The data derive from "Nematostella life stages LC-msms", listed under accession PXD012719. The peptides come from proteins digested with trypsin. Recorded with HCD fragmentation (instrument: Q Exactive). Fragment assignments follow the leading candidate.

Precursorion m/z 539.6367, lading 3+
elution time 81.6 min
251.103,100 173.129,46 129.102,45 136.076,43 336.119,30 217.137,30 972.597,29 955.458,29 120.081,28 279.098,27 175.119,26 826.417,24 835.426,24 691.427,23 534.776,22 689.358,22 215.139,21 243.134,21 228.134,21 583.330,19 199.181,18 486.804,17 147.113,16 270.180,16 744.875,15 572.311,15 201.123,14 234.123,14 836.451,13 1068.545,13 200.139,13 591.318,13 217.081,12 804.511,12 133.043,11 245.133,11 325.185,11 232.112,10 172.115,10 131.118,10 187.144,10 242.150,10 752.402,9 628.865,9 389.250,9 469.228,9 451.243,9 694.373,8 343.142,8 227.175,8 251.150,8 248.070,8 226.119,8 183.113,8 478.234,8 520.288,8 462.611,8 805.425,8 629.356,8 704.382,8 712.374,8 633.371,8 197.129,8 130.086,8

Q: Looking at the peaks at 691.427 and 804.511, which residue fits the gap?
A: That is a gap of 113.084, so it matches leucine or isoleucine (L/I) (residue mass 113.084).

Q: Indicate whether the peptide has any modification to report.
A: Yes: carbamidomethylation on C3.

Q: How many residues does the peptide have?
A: It has 15 residues.

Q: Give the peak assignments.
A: 147.11 y1, 691.43 y6, 804.51 y7, 972.60 y9, 486.80 y9++, 752.40 y14++, 201.12 b2, 129.10 y1-H2O, 130.09 y1-NH3, 200.14 y3-NH3++, 183.11 b2-H2O, 343.14 b3-H2O, 173.13 a2, 242.15 int(AIG), 120.08 F immonium, 133.04 C(cam) immonium

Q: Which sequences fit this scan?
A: ISC[Carbamidomethyl]VGQPAIGAFLRK (99%)

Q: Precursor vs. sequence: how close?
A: Against the calculated m/z of 539.6362, the error is +0.9 ppm.

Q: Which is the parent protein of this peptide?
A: Dipeptidyl peptidase 3 (dpp3, A7RZW4), residues 619 to 633 (shared; other genes: 1).

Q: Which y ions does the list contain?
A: y1, y6, y7, y9 and y14.

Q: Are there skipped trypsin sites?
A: 1 skipped, after R14.